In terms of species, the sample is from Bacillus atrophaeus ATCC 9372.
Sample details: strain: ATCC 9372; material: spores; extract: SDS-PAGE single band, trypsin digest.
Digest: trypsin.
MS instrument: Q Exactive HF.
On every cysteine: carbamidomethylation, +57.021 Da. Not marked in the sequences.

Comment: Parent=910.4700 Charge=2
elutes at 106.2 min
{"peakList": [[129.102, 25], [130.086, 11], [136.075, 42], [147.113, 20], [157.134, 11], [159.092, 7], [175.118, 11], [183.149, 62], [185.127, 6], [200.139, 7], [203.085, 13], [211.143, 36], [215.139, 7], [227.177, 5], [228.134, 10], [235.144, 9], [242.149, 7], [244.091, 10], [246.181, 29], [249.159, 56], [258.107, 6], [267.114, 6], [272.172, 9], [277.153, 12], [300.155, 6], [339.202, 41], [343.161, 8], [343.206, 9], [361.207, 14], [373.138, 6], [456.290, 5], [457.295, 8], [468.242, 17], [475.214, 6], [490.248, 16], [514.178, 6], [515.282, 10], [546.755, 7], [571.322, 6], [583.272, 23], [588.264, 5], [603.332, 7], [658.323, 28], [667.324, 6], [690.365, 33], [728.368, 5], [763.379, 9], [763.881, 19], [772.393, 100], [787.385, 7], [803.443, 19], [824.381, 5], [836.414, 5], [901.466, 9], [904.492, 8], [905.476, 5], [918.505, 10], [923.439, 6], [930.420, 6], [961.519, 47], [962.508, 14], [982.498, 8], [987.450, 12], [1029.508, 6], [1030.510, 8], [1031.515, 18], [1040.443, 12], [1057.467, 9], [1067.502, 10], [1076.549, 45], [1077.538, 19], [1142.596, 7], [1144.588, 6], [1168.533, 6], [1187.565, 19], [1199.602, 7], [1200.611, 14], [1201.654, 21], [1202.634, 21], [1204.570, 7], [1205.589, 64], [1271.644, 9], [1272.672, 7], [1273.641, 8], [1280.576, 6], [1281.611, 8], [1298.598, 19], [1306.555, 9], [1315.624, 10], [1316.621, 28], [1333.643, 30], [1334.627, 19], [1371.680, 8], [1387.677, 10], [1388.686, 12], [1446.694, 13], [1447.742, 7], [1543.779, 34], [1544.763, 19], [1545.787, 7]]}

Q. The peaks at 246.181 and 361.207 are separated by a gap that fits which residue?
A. Subtraction gives 115.026, which matches the residue mass of aspartate (D) (115.027).

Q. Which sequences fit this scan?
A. YIPLQEDGTLSLEDVK (prob. 0.99)

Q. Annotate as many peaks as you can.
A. 772.39 [y14^2+], 1205.59 [y11], 183.15 [int(IP-CO)], 249.16 [a2], 961.52 [y9], 1076.55 [y10], 136.08 [Imm-Y], 339.20 [int(PLQ)], 211.14 [int(IP)], 1543.78 [y14], 690.37 [y6], 1333.64 [y12], 246.18 [y2], 658.32 [y12-H2O^2+], 1316.62 [y12-NH3], 129.10 [y1-H2O], 583.27 [int(PLQED)], 147.11 [y1], 803.44 [y7], 1187.57 [y11-H2O], 763.88 [y14-NH3^2+], 468.24 [int(PLQE)], 490.25 [y4], 361.21 [y3], 277.15 [b2], 130.09 [y1-NH3], 1315.62 [y12-H2O], 763.38 [y14-H2O^2+], 901.47 [p-H2O^2+], 904.49 [y8], 603.33 [y5], 1199.60 [b11-H2O], 215.14 [int(TL)], 242.15 [int(LQ)], 258.11 [int(QE)], 667.32 [y12^2+]

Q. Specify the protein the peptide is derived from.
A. Cysteine desulfurase (BATR1942_14260, A0ABM5M154), residues 141 to 156.

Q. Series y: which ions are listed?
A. y1, y2, y3, y4, y5, y6, y7, y8, y9, y10, y11, y12 and y14.

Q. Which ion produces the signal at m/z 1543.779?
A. It is y14 at m/z 1543.779: the last 14 residues (PLQEDGTLSLEDVK), charge 1+.